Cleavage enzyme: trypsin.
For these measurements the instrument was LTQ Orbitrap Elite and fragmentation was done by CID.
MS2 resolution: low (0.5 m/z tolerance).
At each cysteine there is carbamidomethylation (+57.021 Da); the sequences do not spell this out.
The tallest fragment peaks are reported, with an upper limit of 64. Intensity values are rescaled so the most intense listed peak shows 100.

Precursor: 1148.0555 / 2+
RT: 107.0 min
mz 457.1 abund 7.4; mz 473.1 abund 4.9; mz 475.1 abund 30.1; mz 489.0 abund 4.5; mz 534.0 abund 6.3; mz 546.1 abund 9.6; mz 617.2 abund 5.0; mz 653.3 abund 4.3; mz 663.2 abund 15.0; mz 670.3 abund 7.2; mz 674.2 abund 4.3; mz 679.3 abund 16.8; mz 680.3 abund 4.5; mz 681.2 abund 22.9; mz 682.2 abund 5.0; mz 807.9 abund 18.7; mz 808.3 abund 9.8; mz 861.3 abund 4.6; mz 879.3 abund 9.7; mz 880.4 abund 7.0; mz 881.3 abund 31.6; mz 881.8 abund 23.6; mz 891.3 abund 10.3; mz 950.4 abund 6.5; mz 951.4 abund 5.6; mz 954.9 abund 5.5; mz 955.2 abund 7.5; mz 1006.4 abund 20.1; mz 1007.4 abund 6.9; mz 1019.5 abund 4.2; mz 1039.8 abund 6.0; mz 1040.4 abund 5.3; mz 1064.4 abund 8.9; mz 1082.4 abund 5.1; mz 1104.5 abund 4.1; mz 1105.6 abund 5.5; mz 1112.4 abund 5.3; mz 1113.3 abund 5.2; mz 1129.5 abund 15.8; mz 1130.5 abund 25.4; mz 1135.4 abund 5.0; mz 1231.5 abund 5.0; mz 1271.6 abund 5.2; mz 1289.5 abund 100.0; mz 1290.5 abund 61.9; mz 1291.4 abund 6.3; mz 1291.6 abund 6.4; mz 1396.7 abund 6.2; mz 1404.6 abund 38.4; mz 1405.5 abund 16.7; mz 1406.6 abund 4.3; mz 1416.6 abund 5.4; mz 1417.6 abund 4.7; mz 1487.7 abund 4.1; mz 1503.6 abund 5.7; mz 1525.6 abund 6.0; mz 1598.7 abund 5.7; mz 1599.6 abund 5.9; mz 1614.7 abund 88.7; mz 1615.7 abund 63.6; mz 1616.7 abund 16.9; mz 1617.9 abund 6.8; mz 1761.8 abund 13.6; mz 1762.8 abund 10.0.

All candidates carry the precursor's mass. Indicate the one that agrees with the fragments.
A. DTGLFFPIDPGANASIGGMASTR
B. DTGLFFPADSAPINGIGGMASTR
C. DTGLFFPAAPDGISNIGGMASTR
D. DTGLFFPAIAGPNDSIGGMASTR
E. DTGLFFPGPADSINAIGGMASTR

Candidate A: DTGLFFPIDPGANASIGGMASTR. Counting the matched b and y ions gives 21 for A, 11 for B, 11 for C, 13 for D and 13 for E.

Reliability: 0.99
Fragment matches: 1289.5 (y14) | 1614.7 (y17) | 1615.7 (y17 13C) | 1290.5 (y14 13C) | 1404.6 (y15) | 881.3 (y18 2+) | 681.2 (b6) | 1006.4 (b9) | 807.9 (y17 2+) | 679.3 (y7) | 1405.5 (y15 13C) | 663.2 (b6-H2O) | 1761.8 (y18) | 891.3 (b8) | 1762.8 (y18 13C) | 879.3 (y9) | 1064.4 (y11) | 880.4 (y9 13C) | 1007.4 (b9 13C) | 950.4 (y10) | 534.0 (b5) | 1039.8 (y21 2+) | 1503.6 (b15) | 1598.7 (b16-H2O) | 954.9 (y19 2+) | 1416.6 (b14) | 1271.6 (y14-H2O) | 1135.4 (y12) | 682.2 (b6 13C) | 1231.5 (b12) | 1417.6 (b14 13C) | 861.3 (y9-H2O) | 680.3 (y7 13C) | 653.3 (a6)